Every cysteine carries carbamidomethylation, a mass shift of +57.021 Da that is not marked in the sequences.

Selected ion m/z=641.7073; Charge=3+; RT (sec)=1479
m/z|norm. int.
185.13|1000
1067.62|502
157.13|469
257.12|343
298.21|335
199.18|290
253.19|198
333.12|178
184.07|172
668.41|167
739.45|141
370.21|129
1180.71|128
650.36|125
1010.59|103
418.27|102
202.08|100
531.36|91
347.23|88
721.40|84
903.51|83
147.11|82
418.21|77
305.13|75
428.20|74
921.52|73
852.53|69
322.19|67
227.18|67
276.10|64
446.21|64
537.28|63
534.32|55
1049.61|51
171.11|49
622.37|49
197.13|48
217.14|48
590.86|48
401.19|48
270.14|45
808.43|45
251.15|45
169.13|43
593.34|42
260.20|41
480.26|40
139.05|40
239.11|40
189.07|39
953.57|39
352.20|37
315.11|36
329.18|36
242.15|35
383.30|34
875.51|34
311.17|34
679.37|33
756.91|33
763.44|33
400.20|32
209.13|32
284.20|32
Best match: IALIGSGMIGGTLAHLASLK
How sure: almost certain, 99%
Also possible: none found
Mods: none; Formula: C86H151N23O24S; Calculated mass: 1922.1023 Da; Intensity explained: 68%; Backbone bonds with an ion: 15 of 19; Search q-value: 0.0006; Neutral mass: 1922.100 Da; Order taken from the database: I1-A2, G5-M8
Annotation: y1 = 147.11 | a2 = 157.13 | int IG = 171.11 | int GSG-H2O = 184.07 | b2 = 185.13 | int GM = 189.07 | int LI-CO = 199.18 | int GSG = 202.08 | int LI = 227.18 | int HL = 251.15 | y2 = 260.20 | int SGM = 276.10 | int LIG = 284.20 | b3 = 298.21 | int LAH = 322.19 | int IGGT = 329.18 | int GSGM = 333.12 | y3 = 347.23 | y4 = 418.27 | y5 = 531.36 | y11^2+ = 534.32 | y12^2+ = 590.86 | y6 = 668.41 | y7 = 739.45 | y16^2+ = 756.91 | y8 = 852.53 | y9 = 953.57 | y10 = 1010.59 | y11-H2O = 1049.61 | y11 = 1067.62 | y12 = 1180.71

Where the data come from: The proteins had been digested by trypsin. The mass spectrometer used was Q Exactive, with HCD as the fragmentation method.